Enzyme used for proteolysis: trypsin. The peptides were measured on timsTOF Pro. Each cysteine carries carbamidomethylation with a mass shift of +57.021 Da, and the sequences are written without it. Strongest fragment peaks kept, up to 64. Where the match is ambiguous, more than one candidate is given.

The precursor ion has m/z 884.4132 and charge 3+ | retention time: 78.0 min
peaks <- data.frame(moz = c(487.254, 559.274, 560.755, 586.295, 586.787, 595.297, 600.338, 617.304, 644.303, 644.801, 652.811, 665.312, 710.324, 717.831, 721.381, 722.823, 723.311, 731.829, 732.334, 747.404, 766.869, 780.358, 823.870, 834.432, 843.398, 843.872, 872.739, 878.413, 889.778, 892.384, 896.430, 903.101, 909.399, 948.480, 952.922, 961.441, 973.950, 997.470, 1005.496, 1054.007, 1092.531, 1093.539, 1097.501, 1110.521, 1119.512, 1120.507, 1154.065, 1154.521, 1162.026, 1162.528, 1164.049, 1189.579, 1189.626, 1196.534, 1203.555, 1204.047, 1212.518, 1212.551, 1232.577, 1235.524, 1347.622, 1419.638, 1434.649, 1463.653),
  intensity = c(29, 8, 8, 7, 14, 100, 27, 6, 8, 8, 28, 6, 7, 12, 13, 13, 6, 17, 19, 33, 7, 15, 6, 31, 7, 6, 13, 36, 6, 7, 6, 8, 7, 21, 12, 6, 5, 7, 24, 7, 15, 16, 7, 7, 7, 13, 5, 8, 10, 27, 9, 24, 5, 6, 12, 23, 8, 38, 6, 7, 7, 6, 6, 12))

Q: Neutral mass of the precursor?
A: Result 2650.218 Da; calc: (m/z − 1.00728) × 3.

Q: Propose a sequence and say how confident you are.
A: NLTETFHFEIDDPSGNSFIENPK [near certain, 99%]

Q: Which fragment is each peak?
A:
  487.254 y4+
  559.274 b5+
  586.295 y11-H2O++
  586.787 y11-NH3++
  595.297 y11++
  600.338 y5+
  644.303 y12-NH3++
  644.801 y12-NH3++ iso1
  652.811 y12++
  665.312 b11-H2O++
  710.324 y13++
  722.823 b12-H2O++
  723.311 b12-NH3++
  731.829 b12++
  732.334 b12++ iso1
  747.404 y6+
  766.869 y14++
  780.358 b13++
  823.870 b14++
  834.432 y7+
  843.398 b7+
  843.872 b15-NH3++
  878.413 parent-H2O+++
  909.399 b16++
  948.480 y8+
  952.922 b17++
  1005.496 y9+
  1092.531 y10+
  1093.539 y10+ iso1
  1097.501 y19++
  1119.512 b9+
  1162.026 y20++
  1162.528 y20++ iso1
  1189.579 y11+
  1203.555 y21-H2O++
  1204.047 y21-NH3++
  1212.551 y21++
  1232.577 b10+
  1347.622 b11+
  1419.638 y13+

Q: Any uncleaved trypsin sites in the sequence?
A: It has none.

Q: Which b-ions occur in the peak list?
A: b5, b7, b9, b10, b11, b12, b13, b14, b16 and b17.

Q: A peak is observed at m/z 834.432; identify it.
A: The ion at m/z 834.432 is y7+, corresponding to the last 7 residues (SFIENPK), charge 1+.